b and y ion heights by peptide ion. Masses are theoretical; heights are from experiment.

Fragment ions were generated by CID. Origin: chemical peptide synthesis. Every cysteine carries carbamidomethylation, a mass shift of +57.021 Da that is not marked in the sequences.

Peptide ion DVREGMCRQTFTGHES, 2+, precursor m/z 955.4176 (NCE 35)
371.204: 0.01 (b3+)
372.151: 0.01 (y3+)
429.173: 0.01 (y4+)
453.701: 0.01 (y8++)
500.246: 0.01 (b4+)
530.221: 0.01 (y5+)
557.268: 0.01 (b5+)
617.277: 0.01 (b10++)
677.287: 0.01 (y11++)
677.289: 0.01 (y6+)
688.308: 0.01 (b6+)
705.798: 0.01 (y12++)
741.335: 0.01 (b12++)
769.846: 0.02 (b13++)
770.319: 0.02 (y13++)
778.337: 0.02 (y7+)
838.375: 0.04 (b14++)
848.339: 0.04 (b7+)
848.370: 0.04 (y14++)
897.904: 1.00 (y15++)
902.896: 0.11 (b15++)
906.395: 0.01 (y8+)

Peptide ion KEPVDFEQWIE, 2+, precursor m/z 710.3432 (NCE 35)
258.145: 0.03 (b2+)
261.145: 0.07 (y2+)
285.150: 0.01 (b5++)
355.198: 0.01 (b3+)
423.206: 0.01 (b7++)
447.224: 0.04 (y3+)
454.266: 0.10 (b4+)
487.235: 0.05 (b8++)
569.293: 0.08 (b5+)
575.282: 0.05 (y4+)
580.275: 0.20 (b9++)
636.817: 1.00 (b10++)
704.325: 0.01 (y5+)
716.361: 0.08 (b6+)
845.404: 0.11 (b7+)
851.393: 0.05 (y6+)
966.420: 0.06 (y7+)
973.463: 0.16 (b8+)
1065.489: 0.01 (y8+)
1159.542: 0.33 (b9+)
1162.542: 0.14 (y9+)
1272.626: 0.08 (b10+)
1291.584: 0.01 (y10+)

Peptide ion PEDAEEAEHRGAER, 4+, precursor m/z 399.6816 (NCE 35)
175.119: 0.03 (y1+)
188.103: 0.01 (y3++)
216.614: 0.01 (y4++)
227.103: 0.06 (b2+)
242.465: 0.18 (y6+++)
285.479: 0.02 (y7+++)
294.664: 0.07 (y5++)
304.162: 0.05 (y2+)
309.158: 0.31 (y8+++)
342.130: 0.11 (b3+)
352.172: 0.11 (y9+++)
363.194: 0.37 (y6++)
375.199: 0.01 (y3+)
395.187: 0.01 (y10+++)
407.843: 0.01 (b11+++)
413.167: 0.25 (b4+)
418.866: 0.14 (y11+++)
427.715: 0.61 (y7++)
431.522: 0.01 (b12+++)
432.220: 0.03 (y4+)
457.208: 0.18 (y12+++)
463.234: 1.00 (y8++)
474.536: 0.03 (b13+++)
500.222: 0.06 (y13+++)
504.699: 0.02 (b9++)
527.755: 0.34 (y9++)
542.209: 0.25 (b5+)
588.321: 0.01 (y5+)
592.276: 0.07 (y10++)
611.260: 0.01 (b11++)
627.795: 0.02 (y11++)
671.252: 0.13 (b6+)
685.308: 0.01 (y12++)
711.300: 0.01 (b13++)
725.380: 0.01 (y6+)
742.289: 0.02 (b7+)
854.423: 0.01 (y7+)
871.332: 0.01 (b8+)

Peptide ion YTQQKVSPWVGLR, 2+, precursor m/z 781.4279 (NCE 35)
265.118: 0.01 (b2+)
288.203: 0.01 (y2+)
345.224: 0.09 (y3+)
364.216: 0.01 (y6++)
393.177: 0.04 (b3+)
444.293: 0.05 (y4+)
457.266: 0.02 (y8++)
466.745: 0.01 (b8++)
521.235: 0.14 (b4+)
521.314: 0.14 (y9++)
559.785: 0.01 (b9++)
585.343: 0.04 (y10++)
609.319: 0.01 (b10++)
630.372: 0.02 (y5+)
649.330: 0.17 (b5+)
649.372: 0.17 (y11++)
694.372: 0.01 (b12++)
699.896: 0.11 (y12++)
727.425: 0.42 (y6+)
748.399: 0.46 (b6+)
814.457: 1.00 (y7+)
835.431: 0.16 (b7+)
913.525: 0.80 (y8+)
932.484: 0.01 (b8+)
1041.620: 0.30 (y9+)
1118.563: 0.02 (b9+)
1169.679: 0.16 (y10+)
1217.631: 0.07 (b10+)
1274.653: 0.01 (b11+)
1297.738: 0.01 (y11+)
1387.737: 0.04 (b12+)
1398.785: 0.01 (y12+)

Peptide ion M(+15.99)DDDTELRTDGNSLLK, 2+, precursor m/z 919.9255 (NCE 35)
260.197: 0.01 (y2+)
263.070: 0.01 (b2+)
373.281: 0.06 (y3+)
378.097: 0.02 (b3+)
424.230: 0.01 (y8++)
460.313: 0.06 (y4+)
493.124: 0.10 (b4+)
496.703: 0.03 (b8++)
502.280: 0.03 (y9++)
547.227: 0.04 (b9++)
558.822: 0.11 (y10++)
574.356: 0.04 (y5+)
594.171: 0.04 (b5+)
604.740: 0.02 (b10++)
623.344: 0.02 (y11++)
631.377: 0.71 (y6+)
633.251: 0.03 (b11++)
673.867: 0.73 (y12++)
690.273: 0.05 (b12++)
723.214: 0.09 (b6+)
731.381: 0.64 (y13++)
733.789: 0.11 (b13++)
746.404: 0.05 (y7+)
788.894: 1.00 (y14++)
790.331: 0.14 (b14++)
836.298: 0.04 (b7+)
846.873: 0.13 (b15++)
847.452: 0.12 (y8+)
992.399: 0.07 (b8+)
1003.553: 0.10 (y9+)
1093.447: 0.05 (b9+)
1116.637: 0.20 (y10+)
1208.474: 0.77 (b10+)
1245.680: 0.05 (y11+)
1265.495: 0.03 (b11+)
1346.727: 0.15 (y12+)
1379.538: 0.06 (b12+)
1461.754: 0.02 (y13+)
1466.570: 0.04 (b13+)
1576.781: 0.01 (y14+)
1579.654: 0.26 (b14+)
1692.738: 0.20 (b15+)

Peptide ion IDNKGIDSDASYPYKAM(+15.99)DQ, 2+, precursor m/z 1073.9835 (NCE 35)
343.161: 0.01 (b3+)
409.139: 0.01 (y3+)
471.256: 0.02 (b4+)
480.176: 0.02 (y4+)
515.246: 0.01 (b10++)
528.278: 0.06 (b5+)
595.263: 0.01 (y10++)
608.271: 0.06 (y5+)
640.294: 0.01 (b12++)
641.362: 0.06 (b6+)
696.293: 0.01 (y12++)
753.806: 0.01 (y13++)
756.389: 0.28 (b7+)
770.352: 0.01 (b14++)
771.334: 0.02 (y6+)
810.348: 0.01 (y14++)
834.399: 0.02 (b15++)
843.421: 0.03 (b8+)
868.387: 0.56 (y7+)
902.907: 0.05 (y16++)
943.435: 0.05 (b17++)
958.448: 0.21 (b9+)
959.928: 1.00 (y17++)
1000.949: 0.83 (b18++)
1017.441: 0.03 (y18++)
1029.485: 0.06 (b10+)
1031.450: 0.11 (y8+)
1116.517: 0.06 (b11+)
1118.482: 0.06 (y9+)
1189.519: 0.24 (y10+)
1279.580: 0.38 (b12+)
1304.546: 0.04 (y11+)
1376.633: 0.01 (b13+)
1391.578: 0.34 (y12+)
1506.605: 0.11 (y13+)
1539.696: 0.05 (b14+)
1619.689: 0.02 (y14+)
1667.791: 0.07 (b15+)
1676.711: 0.11 (y15+)
1738.828: 0.02 (b16+)
1804.806: 0.01 (y16+)
1885.864: 0.01 (b17+)
1918.849: 0.01 (y17+)

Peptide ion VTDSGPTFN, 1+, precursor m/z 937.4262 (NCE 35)
280.129: 0.01 (y2+)
316.150: 0.01 (b3+)
381.177: 0.01 (y3+)
403.182: 0.02 (b4+)
460.204: 0.03 (b5+)
478.230: 0.27 (y4+)
535.251: 0.17 (y5+)
557.257: 0.01 (b6+)
622.283: 0.19 (y6+)
658.304: 0.09 (b7+)
737.310: 0.12 (y7+)
805.373: 1.00 (b8+)
838.358: 0.02 (y8+)

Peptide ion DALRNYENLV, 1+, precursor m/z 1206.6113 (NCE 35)
345.213: 0.01 (y3+)
456.257: 0.03 (b4+)
474.256: 0.01 (y4+)
570.299: 0.02 (b5+)
637.319: 0.01 (y5+)
733.363: 0.02 (b6+)
751.362: 0.01 (y6+)
862.405: 0.19 (b7+)
907.463: 0.02 (y7+)
976.448: 0.07 (b8+)
1020.547: 0.04 (y8+)
1089.532: 0.07 (b9+)
1091.584: 1.00 (y9+)

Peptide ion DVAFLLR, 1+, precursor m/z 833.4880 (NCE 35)
286.140: 0.01 (b3+)
288.203: 0.01 (y2+)
401.287: 0.01 (y3+)
433.208: 0.02 (b4+)
546.292: 0.03 (b5+)
548.355: 0.02 (y4+)
619.393: 0.03 (y5+)
659.376: 0.02 (b6+)
718.461: 1.00 (y6+)

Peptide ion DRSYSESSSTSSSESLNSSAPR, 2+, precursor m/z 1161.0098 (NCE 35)
343.209: 0.01 (y3+)
359.167: 0.01 (b3+)
430.241: 0.01 (y4+)
517.273: 0.01 (y5+)
522.231: 0.01 (b4+)
567.773: 0.01 (y11++)
594.244: 0.01 (b11++)
609.263: 0.01 (b5+)
631.316: 0.01 (y6+)
637.760: 0.01 (b12++)
661.813: 0.01 (y13++)
681.276: 0.01 (b13++)
705.329: 0.01 (y14++)
738.305: 0.05 (b6+)
744.400: 0.01 (y7+)
748.845: 0.01 (y15++)
789.314: 0.01 (b15++)
792.361: 0.01 (y16++)
825.337: 0.01 (b7+)
831.432: 0.12 (y8+)
900.398: 0.01 (y18++)
902.877: 0.01 (b17++)
912.369: 0.01 (b8+)
946.393: 0.01 (b18++)
960.474: 0.02 (y9+)
989.909: 0.01 (b19++)
999.401: 0.01 (b9+)
1025.428: 0.01 (b20++)
1025.446: 0.01 (y20++)
1047.506: 0.03 (y10+)
1073.954: 0.01 (b21++)
1100.449: 0.01 (b10+)
1103.496: 1.00 (y21++)
1134.539: 0.04 (y11+)
1187.481: 0.01 (b11+)
1221.571: 0.04 (y12+)
1274.513: 0.01 (b12+)
1322.618: 0.03 (y13+)
1361.545: 0.01 (b13+)
1409.650: 0.03 (y14+)
1490.588: 0.06 (b14+)
1496.682: 0.03 (y15+)
1577.620: 0.01 (b15+)
1583.714: 0.11 (y16+)
1690.704: 0.01 (b16+)
1712.757: 0.01 (y17+)
1799.789: 0.02 (y18+)
1804.747: 0.01 (b17+)
1891.779: 0.01 (b18+)
1962.852: 0.01 (y19+)
1978.811: 0.01 (b19+)